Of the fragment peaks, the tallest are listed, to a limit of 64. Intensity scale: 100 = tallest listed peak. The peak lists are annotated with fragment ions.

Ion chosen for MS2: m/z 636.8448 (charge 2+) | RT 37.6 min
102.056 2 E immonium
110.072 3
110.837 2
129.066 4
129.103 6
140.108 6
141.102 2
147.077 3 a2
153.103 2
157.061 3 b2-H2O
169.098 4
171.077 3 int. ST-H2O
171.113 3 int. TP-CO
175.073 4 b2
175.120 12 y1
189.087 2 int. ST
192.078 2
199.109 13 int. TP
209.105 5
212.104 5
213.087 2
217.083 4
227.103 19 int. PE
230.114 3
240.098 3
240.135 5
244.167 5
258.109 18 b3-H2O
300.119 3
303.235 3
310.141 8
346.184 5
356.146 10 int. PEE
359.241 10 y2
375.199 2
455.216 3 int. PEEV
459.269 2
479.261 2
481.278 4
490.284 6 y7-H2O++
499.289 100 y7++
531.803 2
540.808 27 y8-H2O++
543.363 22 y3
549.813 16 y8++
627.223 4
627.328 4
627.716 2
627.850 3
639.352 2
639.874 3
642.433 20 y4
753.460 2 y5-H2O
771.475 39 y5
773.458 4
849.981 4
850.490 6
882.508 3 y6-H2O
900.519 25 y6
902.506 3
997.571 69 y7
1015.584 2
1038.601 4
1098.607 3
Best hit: SSTPEEVK[Propionyl]K[Propionyl]R (0.90)
Mods: propionylation on K8 and propionylation on K9 | Bonds covered: 8 of 9 | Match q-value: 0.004 | Observed mass: 1271.675 Da | Stretches of unproven order: none

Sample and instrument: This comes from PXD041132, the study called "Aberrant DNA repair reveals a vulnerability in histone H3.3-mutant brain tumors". Sample from Homo sapiens. Proteins were proteolysed with trypsin. Peptides were fragmented with HCD and the spectra were recorded on Q Exactive HF.